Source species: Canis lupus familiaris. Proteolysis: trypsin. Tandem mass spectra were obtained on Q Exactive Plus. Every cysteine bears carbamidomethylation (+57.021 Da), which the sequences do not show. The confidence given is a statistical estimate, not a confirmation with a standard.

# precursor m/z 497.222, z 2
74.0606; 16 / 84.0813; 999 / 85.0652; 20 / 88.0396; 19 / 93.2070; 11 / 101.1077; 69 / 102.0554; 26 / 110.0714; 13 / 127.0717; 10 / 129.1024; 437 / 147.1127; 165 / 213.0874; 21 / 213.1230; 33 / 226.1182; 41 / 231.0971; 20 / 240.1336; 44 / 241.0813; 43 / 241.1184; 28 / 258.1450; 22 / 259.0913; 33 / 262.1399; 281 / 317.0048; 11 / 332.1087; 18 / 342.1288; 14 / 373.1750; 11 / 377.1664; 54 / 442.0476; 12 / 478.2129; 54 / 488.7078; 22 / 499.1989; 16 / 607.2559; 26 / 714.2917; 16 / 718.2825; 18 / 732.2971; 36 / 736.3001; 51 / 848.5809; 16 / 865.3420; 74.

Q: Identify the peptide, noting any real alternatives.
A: KEEETDDK
Posterior probability: 99%

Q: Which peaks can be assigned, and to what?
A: 147.1127 [y1], 262.1399 [y2], 377.1664 [y3], 478.2129 [y4], 607.2559 [y5], 736.3001 [y6], 865.3420 [y7], 258.1450 [b2], 732.2971 [b6], 129.1024 [y1-H2O], 231.0971 [y4-NH3 2+], 718.2825 [y6-H2O], 240.1336 [b2-H2O], 241.1184 [b2-NH3], 499.1989 [b4-NH3], 714.2917 [b6-H2O], 101.1077 [a1], 488.7078 [p-NH3 2+], 332.1087 [int. TDD], 74.0606 [Imm-T], 84.0813 [Imm-K-NH3], 88.0396 [Imm-D], 102.0554 [Imm-E]